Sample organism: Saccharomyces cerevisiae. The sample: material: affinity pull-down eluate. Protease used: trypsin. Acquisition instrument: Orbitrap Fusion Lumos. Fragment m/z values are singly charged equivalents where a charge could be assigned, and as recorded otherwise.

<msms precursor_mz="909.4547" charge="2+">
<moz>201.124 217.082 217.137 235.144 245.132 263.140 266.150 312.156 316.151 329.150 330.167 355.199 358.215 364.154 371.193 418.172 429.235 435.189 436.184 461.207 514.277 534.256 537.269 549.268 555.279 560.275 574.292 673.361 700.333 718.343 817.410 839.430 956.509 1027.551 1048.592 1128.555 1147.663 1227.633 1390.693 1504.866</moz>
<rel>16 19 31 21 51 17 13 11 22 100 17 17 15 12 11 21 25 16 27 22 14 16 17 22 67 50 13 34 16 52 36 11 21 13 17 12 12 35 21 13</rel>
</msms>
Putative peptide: IMISEVPSVAAEYVYF
Probability: 99%
Calculated mass: 1816.8957 Da
Explained intensity: 58%
Backbone bonds with an ion: 9 of 15
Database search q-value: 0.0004
Neutral mass: 1816.895 Da
Termini: one end was not made by the enzyme
Peak identities: 217.14 -> a_2, 245.13 -> b_2, 312.16 -> int. ISE-H2O, 316.15 -> int. SEV, 329.15 -> y_2, 330.17 -> int. ISE, 355.20 -> int. PSVA, 358.22 -> b_3, 364.15 -> int. AEY, 371.19 -> int. VAAE, 429.24 -> int. ISEV, 435.19 -> int. AAEY, 461.21 -> int. MISE, 555.28 -> int. PSVAAE, 574.29 -> b_5, 673.36 -> b_6, 839.43 -> b_8-H2O, 956.51 -> b_9, 1027.55 -> b_10, 1227.63 -> b_12, 1390.69 -> b_13